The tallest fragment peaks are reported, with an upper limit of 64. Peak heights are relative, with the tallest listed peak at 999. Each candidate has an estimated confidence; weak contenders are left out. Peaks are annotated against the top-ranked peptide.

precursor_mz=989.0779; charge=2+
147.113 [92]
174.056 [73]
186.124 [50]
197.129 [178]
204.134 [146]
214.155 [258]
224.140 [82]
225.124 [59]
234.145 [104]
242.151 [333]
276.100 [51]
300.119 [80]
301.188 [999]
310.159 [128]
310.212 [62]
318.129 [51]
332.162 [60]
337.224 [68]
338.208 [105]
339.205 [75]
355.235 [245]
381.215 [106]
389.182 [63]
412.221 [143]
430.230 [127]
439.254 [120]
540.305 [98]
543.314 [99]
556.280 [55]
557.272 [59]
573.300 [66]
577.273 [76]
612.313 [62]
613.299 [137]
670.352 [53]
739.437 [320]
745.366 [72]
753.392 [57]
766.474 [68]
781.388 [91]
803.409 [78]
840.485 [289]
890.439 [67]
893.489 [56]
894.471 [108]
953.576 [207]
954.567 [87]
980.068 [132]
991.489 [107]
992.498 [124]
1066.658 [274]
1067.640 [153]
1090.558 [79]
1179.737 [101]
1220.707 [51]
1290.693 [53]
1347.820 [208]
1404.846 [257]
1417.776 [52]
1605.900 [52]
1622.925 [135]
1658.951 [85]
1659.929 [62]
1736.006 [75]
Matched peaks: 147.113 is y1, 204.134 is y2, 301.188 is y3, 430.230 is y4, 543.314 is y5, 739.437 is y7, 840.485 is y8, 953.576 is y9, 1066.658 is y10, 1179.737 is y11, 1347.820 is y13, 1404.846 is y14, 1622.925 is y15, 1736.006 is y16, 242.151 is b2, 355.235 is b3, 573.300 is b4, 186.124 is y2-H2O, 412.221 is y4-H2O, 1605.900 is y15-NH3, 224.140 is b2-H2O, 225.124 is b2-NH3, 337.224 is b3-H2O, 338.208 is b3-NH3, 556.280 is b4-NH3, 612.313 is b5-H2O, 613.299 is b5-NH3, 781.388 is b7-NH3, 893.489 is b8-H2O, 894.471 is b8-NH3, 1220.707 is b11-H2O, 1658.951 is b15-H2O, 1659.929 is b15-NH3, 214.155 is a2, 980.068 is parent-H2O 2+, 197.129 is internal PV, 276.100 is internal W(+31.99)G, 310.212 is internal PVL, 332.162 is internal LW(+31.99), 339.205 is internal GPAL, 389.182 is internal LW(+31.99)G, 439.254 is internal PVLE
Ranked matches: {"QLLW(+31.99)GPALLITPVLEPGK": "90%"}
PTMs: dioxidation on W4
Chemical formula: C94H153N21O25
Calculated monoisotopic mass: 1976.1346 Da
Precursor error: +3.3 ppm
Bond coverage: 14 of 17
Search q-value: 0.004
Measured neutral mass: 1976.141 Da
Residues the ladder does not order: Q1-L2, P6-A7, P12-V13

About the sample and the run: The sample material stems from Mus musculus. Peptides were generated by digestion with trypsin. Mass spectrometer: Q Exactive Plus. Fragmentation method: HCD.